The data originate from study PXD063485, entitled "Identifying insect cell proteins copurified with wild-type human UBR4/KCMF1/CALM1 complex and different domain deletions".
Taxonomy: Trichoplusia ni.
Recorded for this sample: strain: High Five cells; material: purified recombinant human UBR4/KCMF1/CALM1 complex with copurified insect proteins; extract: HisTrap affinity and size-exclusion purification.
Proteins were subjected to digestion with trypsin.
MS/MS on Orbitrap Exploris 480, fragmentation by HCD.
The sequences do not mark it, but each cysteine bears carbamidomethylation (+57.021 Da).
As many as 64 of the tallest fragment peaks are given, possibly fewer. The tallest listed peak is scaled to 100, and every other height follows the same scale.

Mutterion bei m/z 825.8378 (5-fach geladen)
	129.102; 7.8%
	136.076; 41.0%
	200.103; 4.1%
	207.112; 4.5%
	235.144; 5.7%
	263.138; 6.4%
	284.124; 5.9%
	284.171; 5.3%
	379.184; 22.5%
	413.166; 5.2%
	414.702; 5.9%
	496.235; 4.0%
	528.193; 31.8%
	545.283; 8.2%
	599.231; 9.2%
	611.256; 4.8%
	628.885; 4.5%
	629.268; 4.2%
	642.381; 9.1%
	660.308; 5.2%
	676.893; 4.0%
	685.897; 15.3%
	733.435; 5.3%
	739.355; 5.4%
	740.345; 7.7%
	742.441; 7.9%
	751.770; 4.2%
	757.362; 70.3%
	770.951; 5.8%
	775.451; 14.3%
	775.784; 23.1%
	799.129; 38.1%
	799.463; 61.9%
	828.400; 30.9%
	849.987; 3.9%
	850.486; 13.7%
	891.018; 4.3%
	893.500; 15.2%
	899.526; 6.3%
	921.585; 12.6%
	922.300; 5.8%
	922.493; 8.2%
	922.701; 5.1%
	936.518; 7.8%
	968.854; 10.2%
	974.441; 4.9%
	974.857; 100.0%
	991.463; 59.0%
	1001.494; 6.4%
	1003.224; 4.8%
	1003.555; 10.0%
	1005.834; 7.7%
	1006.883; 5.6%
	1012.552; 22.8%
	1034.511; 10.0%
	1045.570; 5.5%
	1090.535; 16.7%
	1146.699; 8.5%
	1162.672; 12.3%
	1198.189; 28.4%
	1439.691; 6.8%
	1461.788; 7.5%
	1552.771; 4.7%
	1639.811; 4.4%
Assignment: GLGLRITPLPAGHSLGGTVWRIAAPGEEDIVYAPDFNHK
How sure: firm
Runners-up: none
Modifications: none | Molecular formula: C188H290N52O53 | Mass error: -1.7 ppm | Matched intensity: 86% | Order not fixed by the main ion series: G1-L9, P10-G12, W20-I22, P25-G26, F36-N37, H38-K39
Fragment matches:
| m/z | ion |
|---|---|
| 284.171 | y(2) |
| 545.283 | y(4) |
| 660.308 | y(5) |
| 757.362 | y(6) |
| 379.184 | y(6)(2+) |
| 828.400 | y(7) |
| 414.702 | y(7)(2+) |
| 991.463 | y(8) |
| 496.235 | y(8)(2+) |
| 1090.535 | y(9) |
| 921.585 | b(9) |
| 1146.699 | b(12) |
| 642.381 | b(13)(2+) |
| 685.897 | b(14)(2+) |
| 742.441 | b(15)(2+) |
| 770.951 | b(16)(2+) |
| 799.463 | b(17)(2+) |
| 849.987 | b(18)(2+) |
| 899.526 | b(19)(2+) |
| 751.770 | b(22)(3+) |
| 1162.672 | b(23)(2+) |
| 775.451 | b(23)(3+) |
| 1198.189 | b(24)(2+) |
| 799.129 | b(24)(3+) |
| 850.486 | b(26)(3+) |
| 893.500 | b(27)(3+) |
| 936.518 | b(28)(3+) |
| 1461.788 | b(29)(2+) |
| 974.857 | b(29)(3+) |
| 1012.552 | b(30)(3+) |
| 1045.570 | b(31)(3+) |
| 129.102 | y(1)-H2O |
| 739.355 | y(6)-H2O |
| 974.441 | y(8)-NH3 |
| 676.893 | b(14)-H2O(2+) |
| 733.435 | b(15)-H2O(2+) |
| 235.144 | internal VY-CO |
| 263.138 | internal VY |
| 284.124 | internal PGE |
| 413.166 | internal PGEE |
| 528.193 | internal PGEED |
| 611.256 | internal PDFNH |
| 136.076 | imm(Y) |
| 775.784 | b(23)(3+)+i |